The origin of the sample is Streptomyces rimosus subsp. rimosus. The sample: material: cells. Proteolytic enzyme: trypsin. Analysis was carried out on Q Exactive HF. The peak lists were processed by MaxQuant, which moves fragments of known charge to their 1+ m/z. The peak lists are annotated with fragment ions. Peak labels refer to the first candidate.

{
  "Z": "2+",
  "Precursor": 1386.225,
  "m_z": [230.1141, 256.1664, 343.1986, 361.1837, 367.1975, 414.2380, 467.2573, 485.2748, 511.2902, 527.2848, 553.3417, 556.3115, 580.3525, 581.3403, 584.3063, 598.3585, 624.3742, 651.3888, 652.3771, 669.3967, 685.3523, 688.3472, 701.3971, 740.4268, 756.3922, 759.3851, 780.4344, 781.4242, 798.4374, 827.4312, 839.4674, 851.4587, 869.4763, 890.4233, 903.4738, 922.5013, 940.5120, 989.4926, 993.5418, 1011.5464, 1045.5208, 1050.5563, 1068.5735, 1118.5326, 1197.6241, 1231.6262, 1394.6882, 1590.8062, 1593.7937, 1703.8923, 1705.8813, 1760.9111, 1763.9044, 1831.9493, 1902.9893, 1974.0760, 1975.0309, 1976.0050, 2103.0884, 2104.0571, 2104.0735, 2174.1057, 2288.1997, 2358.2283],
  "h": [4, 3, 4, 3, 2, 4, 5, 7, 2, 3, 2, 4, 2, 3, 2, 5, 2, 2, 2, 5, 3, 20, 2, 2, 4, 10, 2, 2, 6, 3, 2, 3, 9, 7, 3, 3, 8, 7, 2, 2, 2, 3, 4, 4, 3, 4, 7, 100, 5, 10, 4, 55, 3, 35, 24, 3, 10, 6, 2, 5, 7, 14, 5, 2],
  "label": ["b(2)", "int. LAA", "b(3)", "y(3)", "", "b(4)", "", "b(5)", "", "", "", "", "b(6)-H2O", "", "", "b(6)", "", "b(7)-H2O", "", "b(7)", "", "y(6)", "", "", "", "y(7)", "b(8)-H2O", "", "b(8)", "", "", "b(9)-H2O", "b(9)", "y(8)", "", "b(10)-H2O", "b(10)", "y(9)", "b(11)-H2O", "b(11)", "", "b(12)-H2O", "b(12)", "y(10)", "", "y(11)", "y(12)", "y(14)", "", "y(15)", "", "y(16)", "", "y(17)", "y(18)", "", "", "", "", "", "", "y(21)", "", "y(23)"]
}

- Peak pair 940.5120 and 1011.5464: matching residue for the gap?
  Subtraction gives 71.0344, which matches the residue mass of alanine (A) (71.0371).

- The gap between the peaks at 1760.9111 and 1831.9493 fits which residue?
  Observed difference: 71.0382. Matching residue: alanine (A). Residue mass: 71.0371.

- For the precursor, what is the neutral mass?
  Taking the proton mass 1.00728 off the m/z and then multiplying by 2 gives 2770.435 Da.

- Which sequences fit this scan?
  #1 TQLAALAEAAAGLPVYLEVMAPMVADR (prob. 0.99)

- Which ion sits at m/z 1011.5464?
  The identity of the m/z 1011.5464 peak is b(11): the first 11 residues (TQLAALAEAAA), charge 1+.